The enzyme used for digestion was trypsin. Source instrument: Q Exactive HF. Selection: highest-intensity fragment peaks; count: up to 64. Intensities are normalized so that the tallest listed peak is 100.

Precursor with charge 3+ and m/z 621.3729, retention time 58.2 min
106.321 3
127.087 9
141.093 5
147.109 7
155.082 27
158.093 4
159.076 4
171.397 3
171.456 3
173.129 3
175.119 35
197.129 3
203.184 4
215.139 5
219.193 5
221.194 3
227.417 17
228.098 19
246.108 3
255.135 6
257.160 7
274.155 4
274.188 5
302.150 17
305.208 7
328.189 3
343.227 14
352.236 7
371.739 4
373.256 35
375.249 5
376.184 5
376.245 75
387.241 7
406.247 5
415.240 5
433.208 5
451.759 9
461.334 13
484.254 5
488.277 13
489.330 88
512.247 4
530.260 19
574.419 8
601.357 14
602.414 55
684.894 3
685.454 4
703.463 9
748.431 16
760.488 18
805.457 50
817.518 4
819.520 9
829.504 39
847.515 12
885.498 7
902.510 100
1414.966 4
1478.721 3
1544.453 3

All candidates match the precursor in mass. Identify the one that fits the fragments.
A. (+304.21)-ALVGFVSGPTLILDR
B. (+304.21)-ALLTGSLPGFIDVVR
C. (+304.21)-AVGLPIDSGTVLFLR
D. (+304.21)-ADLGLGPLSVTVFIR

(+304.21)-ALLTGSLPGFIDVVR, option B. b and y ion matches: 3 for A, 15 for B, 2 for C and 2 for D.

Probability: 99%
Annotated peaks: 175.12 y(1) | 274.19 y(2) | 373.26 y(3) | 488.28 y(4) | 601.36 y(5) | 748.43 y(6) | 805.46 y(7) | 902.51 y(8) | 451.76 y(8)++ | 376.25 b(1) | 489.33 b(2) | 602.41 b(3) | 703.46 b(4) | 760.49 b(5) | 847.52 b(6) | 158.09 y(1)-NH3 | 257.16 y(2)-NH3 | 885.50 y(8)-NH3 | 685.45 b(4)-H2O | 829.50 b(6)-H2O | 461.33 a(2) | 574.42 a(3) | 819.52 a(6) | 127.09 internal PG-CO | 155.08 internal PG | 159.08 internal TG | 197.13 internal LT-H2O | 215.14 internal LT | 228.10 internal TGS-H2O | 246.11 internal TGS | 302.15 internal PGF | 376.18 internal FID | 433.21 internal GFID | 530.26 internal PGFID